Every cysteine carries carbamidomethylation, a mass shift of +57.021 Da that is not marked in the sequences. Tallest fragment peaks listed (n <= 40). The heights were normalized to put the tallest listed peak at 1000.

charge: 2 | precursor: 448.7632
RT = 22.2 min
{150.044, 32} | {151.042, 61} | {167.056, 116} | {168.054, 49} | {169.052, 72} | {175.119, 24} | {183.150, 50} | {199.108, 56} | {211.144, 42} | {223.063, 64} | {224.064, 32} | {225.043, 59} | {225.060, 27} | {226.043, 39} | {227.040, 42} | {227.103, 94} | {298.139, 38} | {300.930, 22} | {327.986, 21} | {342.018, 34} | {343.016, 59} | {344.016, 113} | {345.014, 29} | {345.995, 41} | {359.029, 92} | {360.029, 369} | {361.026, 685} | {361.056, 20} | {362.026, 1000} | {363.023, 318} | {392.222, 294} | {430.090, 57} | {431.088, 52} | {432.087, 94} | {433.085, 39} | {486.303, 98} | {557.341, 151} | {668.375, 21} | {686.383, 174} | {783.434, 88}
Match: LPEAPK[+86.0368]R [very likely, 85%]
Modifications: hydroxyisobutyrylation on K6
Calculated mass: 895.5127 Da
Precursor mass error: -1.0 ppm
Intensity explained: 20%
Backbone bonds with an ion: 5 of 6
Neutral mass: 895.512 Da
Residues whose order the peaks leave open: P5-K6
Peak labels:
y1: 175.12
y3: 486.30
y4: 557.34
y5: 686.38
y6: 783.43
y6²⁺: 392.22
b2: 211.14
y5-H2O: 668.38
a2: 183.15

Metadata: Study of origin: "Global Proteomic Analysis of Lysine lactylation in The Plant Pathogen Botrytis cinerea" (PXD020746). Experimental condition: organism: Botrytis cinerea; strain: B05.10; material: mycelium; genotype: wild type; medium: YEPD; extract: anti-lactyllysine enriched tryptic peptides. The proteins had been digested by trypsin. Instrument: Q Exactive HF, HCD.